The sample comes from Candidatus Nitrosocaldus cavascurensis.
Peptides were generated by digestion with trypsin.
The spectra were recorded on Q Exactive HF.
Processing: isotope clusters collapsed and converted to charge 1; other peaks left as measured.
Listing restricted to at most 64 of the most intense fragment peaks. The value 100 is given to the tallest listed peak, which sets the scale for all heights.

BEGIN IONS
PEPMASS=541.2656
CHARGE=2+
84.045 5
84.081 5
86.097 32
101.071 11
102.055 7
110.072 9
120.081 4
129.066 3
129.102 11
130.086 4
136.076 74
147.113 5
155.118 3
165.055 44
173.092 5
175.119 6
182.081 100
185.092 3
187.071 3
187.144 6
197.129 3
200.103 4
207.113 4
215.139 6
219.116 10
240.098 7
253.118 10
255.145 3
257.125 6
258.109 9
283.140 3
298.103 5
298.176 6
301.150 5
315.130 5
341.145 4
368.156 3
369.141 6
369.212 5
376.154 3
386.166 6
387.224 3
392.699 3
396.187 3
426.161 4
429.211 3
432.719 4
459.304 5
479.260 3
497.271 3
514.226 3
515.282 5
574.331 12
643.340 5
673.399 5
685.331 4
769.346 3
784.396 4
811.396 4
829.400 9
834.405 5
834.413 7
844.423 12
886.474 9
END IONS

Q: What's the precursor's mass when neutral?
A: Result 1080.517 Da; calc: (m/z − 1.00728) × 2.

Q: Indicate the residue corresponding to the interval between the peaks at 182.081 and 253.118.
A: That is a gap of 71.037, so it matches alanine (A) (residue mass 71.037).

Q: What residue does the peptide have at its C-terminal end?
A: Tyrosine, symbol Y.

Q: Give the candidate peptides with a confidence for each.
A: LTTAQQEGAY
Confidence: 90%
Not ruled out: none found

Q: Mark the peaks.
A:
* 84.045 = imm E-H2O
* 86.097 = imm L/I
* 101.071 = imm Q
* 102.055 = imm E
* 129.066 = internal GA
* 136.076 = imm Y
* 173.092 = internal TA
* 182.081 = y1+
* 187.071 = internal EG
* 187.144 = a2+
* 197.129 = b2-H2O+
* 200.103 = internal AQ
* 215.139 = b2+
* 240.098 = internal QE-H2O
* 253.118 = y2+
* 257.125 = internal QQ
* 258.109 = internal QE
* 283.140 = internal TAQ-H2O
* 298.176 = b3-H2O+
* 301.150 = internal TAQ
* 315.130 = internal QEG
* 368.156 = internal QQE-H2O
* 369.212 = b4-H2O+
* 386.166 = internal QQE
* 387.224 = b4+
* 429.211 = internal TAQQ
* 497.271 = b5-H2O+
* 515.282 = b5+
* 643.340 = b6+
* 811.396 = b8-H2O+
* 829.400 = b8+

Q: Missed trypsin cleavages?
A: No missed sites.

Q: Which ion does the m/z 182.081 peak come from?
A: m/z 182.081 = y1+; the last residue (Y), charge 1+.